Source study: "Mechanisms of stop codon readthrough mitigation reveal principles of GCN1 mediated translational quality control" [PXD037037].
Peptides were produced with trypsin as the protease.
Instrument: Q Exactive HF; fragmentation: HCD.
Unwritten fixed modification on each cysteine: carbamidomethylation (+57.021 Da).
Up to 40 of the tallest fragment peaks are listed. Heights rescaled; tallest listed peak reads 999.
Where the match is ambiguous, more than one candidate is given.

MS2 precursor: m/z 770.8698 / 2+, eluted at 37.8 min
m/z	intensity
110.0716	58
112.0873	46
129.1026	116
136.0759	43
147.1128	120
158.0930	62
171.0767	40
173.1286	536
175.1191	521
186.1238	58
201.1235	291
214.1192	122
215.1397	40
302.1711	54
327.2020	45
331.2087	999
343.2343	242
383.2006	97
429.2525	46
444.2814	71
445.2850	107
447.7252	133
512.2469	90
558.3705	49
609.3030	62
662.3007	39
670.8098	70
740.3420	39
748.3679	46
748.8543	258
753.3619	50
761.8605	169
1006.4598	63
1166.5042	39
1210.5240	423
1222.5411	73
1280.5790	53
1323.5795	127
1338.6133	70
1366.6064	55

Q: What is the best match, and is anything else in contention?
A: {"TVTSEEERYDGVR": 0.99}

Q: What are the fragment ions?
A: immonium R-NH3 (112.0873), immonium Y (136.0759), y1-NH3 (158.0930), a2 (173.1286), y1 (175.1191), b2 (201.1235), b3 (302.1711), y3 (331.2087), y6²⁺ (383.2006), y7²⁺ (447.7252), y8²⁺ (512.2469), y5 (609.3030), y11-NH3²⁺ (662.3007), y11²⁺ (670.8098), y6-NH3 (748.3679), precursor-H2O²⁺ (761.8605), y8-NH3 (1006.4598), b10 (1210.5240), y10-NH3 (1222.5411), y11-NH3 (1323.5795), a12 (1338.6133), b12 (1366.6064)